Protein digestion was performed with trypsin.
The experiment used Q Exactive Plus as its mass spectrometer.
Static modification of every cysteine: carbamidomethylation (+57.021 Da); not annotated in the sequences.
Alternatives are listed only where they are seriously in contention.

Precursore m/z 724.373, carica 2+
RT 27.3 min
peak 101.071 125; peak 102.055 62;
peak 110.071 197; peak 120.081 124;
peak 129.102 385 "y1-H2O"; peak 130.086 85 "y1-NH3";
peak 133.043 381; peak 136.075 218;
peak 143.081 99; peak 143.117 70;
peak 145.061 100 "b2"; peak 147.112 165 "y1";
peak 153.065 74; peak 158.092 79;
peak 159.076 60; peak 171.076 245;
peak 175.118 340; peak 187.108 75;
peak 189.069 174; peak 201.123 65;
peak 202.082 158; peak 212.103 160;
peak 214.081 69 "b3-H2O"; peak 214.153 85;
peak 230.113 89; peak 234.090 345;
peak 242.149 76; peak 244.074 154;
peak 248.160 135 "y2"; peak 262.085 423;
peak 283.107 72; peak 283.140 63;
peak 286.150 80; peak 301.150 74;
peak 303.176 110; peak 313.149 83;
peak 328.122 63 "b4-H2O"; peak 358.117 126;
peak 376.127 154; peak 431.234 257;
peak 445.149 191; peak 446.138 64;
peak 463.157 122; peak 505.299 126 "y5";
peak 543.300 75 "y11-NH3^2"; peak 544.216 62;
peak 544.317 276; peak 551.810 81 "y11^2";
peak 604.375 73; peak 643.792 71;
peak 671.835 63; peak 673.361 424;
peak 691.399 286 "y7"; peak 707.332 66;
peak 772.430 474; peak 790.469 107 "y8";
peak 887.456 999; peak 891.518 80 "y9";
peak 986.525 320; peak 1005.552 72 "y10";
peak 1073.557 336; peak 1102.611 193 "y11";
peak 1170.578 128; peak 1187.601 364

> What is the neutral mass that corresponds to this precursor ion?
First m/z − 1.00728, then × 2: 1446.731 Da.

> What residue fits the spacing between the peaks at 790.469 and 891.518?
The spacing comes out at 101.049. That corresponds to threonine (T), residue mass 101.048.

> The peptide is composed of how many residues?
Peptide length = 15 residues.

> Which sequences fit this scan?
GSSNPNTVSVGSITK
Conf.: near certain, 99%
Probably co-isolated: CTNSVDVEIQQR/2 at m/z 724.84, with y1 175.118, b2 262.085, y2 303.176, b3 376.127, y3 431.234, b4 463.157, y4 544.317, y5 673.361, y6 772.430, y7 887.456, y8 986.525, y9 1073.557, y10 1187.601